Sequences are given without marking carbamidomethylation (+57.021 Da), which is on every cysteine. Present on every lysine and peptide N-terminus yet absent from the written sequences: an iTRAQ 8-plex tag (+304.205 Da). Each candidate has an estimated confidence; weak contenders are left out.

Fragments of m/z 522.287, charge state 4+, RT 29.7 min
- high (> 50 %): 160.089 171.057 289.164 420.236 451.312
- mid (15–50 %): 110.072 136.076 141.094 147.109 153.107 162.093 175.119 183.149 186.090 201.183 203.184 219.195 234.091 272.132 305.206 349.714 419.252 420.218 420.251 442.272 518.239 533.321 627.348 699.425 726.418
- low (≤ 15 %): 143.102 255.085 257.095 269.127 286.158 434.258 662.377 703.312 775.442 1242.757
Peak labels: 175.119 is y1 | 272.132 is y2-17 | 289.164 is y2 | 420.236 is b1 | 518.239 is y4 | 533.321 is b2 | 627.348 is b8-17^2 | 662.377 is b3 | 703.312 is y6 | 775.442 is b4
Candidate: DLEIERPILGQNDNR
How sure: 0.99
Molecular formula: C81[13C]7H148N27[15N]O30 | Share of listed intensity explained: 30% | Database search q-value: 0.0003 | Protein match: Protein NDRG3 (Ndrg3, Q9QYF9) | Location: 234-248 | Organism: Mus musculus | Stretches of unproven order: E5-L9, G10-Q11, N12-D13

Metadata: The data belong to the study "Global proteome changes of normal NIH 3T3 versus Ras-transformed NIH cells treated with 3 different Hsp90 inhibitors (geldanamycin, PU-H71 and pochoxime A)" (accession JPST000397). In terms of species, the sample is from Mus musculus. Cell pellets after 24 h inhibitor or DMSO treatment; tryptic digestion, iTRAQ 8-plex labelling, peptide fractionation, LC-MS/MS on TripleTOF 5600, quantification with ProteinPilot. Experimental condition: material: cultured fibroblast cells; time: 24 h treatment; medium: DMEM with 10% fetal bovine serum; mixed in run: normal NIH-3T3 and Ras-transformed NIH-3T3 cells treated with vehicle (DMSO), geldanamycin, PU-H71 or pochoxime A. The proteins were cleaved with trypsin. Data acquired on TripleTOF 5600.